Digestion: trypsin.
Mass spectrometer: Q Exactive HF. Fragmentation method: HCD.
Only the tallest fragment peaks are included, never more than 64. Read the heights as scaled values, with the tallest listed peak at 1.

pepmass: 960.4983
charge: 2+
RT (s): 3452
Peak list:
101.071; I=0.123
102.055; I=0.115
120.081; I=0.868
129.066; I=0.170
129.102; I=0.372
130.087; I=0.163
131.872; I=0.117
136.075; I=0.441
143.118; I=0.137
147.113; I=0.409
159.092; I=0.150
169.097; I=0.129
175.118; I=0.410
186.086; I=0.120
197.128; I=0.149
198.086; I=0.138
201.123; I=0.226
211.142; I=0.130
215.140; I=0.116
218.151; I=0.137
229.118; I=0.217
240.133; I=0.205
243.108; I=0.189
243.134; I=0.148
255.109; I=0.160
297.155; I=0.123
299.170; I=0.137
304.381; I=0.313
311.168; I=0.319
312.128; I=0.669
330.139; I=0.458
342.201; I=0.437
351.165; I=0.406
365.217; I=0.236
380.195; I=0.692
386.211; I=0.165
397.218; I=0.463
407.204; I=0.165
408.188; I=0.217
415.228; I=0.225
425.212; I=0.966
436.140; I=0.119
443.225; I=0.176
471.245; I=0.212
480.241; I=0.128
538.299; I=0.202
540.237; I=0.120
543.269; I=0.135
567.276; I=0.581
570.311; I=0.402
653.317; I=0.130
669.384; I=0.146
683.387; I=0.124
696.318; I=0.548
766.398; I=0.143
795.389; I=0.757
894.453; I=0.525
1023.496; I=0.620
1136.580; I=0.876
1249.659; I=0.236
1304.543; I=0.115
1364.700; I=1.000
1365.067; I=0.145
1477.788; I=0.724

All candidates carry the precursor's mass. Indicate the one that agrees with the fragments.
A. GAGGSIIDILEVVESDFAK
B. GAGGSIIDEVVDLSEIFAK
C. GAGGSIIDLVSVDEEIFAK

GAGGSIIDILEVVESDFAK, option A. Matched fragment ions of the b and y series: 18 for A, 11 for B and 12 for C.

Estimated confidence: high, 99%
Peak labels: a(2) = 101.071, Imm-E = 102.055, Imm-F = 120.081, b(2) = 129.066, y(1)-18 = 129.102, y(1)-17 = 130.087, y(1) = 147.113, b(3) = 186.086, y(2)-17 = 201.123, LE-28 internal = 215.140, y(2) = 218.151, ID internal = 229.118, b(4) = 243.108, LE internal = 243.134, b(5)-18 = 312.128, b(5) = 330.139, IID internal = 342.201, y(3) = 365.217, a(6) = 415.228, b(6)-18 = 425.212, b(6) = 443.225, DILE internal = 471.245, y(4) = 480.241, b(7)-18 = 538.299, y(5) = 567.276, b(8)-18 = 653.317, y(6) = 696.318, b(9)-18 = 766.398, y(7) = 795.389, y(8) = 894.453, y(9) = 1023.496, y(10) = 1136.580, y(11) = 1249.659, y(12) = 1364.700, y(13) = 1477.788